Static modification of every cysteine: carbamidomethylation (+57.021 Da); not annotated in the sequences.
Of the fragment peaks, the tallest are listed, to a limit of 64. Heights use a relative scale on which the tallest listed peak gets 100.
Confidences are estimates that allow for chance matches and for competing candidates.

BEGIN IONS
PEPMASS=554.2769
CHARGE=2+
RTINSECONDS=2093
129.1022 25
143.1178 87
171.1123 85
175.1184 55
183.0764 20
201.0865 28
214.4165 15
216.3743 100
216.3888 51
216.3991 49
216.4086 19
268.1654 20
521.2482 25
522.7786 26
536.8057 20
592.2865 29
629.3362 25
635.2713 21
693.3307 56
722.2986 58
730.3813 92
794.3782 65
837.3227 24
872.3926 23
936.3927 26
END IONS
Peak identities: 175.12 y1 | 521.25 y4 | 592.29 y5 | 693.33 y6 | 794.38 y7 | 201.09 b2 | 629.34 y6-CH4SO | 730.38 y7-CH4SO | 183.08 b2-H2O
Proposed sequence: EAITTAQM[+15.9949]AR
How sure: 99%
Next best: none
Mods: oxidation on M8
Calculated mass: 1106.5390 Da
Precursor mass error: +0.2 ppm
Intensity explained: 38%
Bond coverage: 6 of 9
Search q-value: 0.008
Precursor neutral mass: 1106.539 Da
Order not fixed by the main ion series: E1-A2, Q7-A9

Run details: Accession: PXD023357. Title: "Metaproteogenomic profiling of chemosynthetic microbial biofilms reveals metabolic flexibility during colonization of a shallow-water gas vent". Recorded for this sample: organism: microbial mat metagenome (Epsilon- and Gammaproteobacteria); material: filamentous microbial biofilm; setting: shallow-water marine gas vent, about 3 m depth; extract: total protein, Laemmli buffer and urea, in-gel trypsin digest; method: label-free nanoLC-MS/MS, C18, Q Exactive HF, data-dependent acquisition. Proteolysis was carried out with trypsin.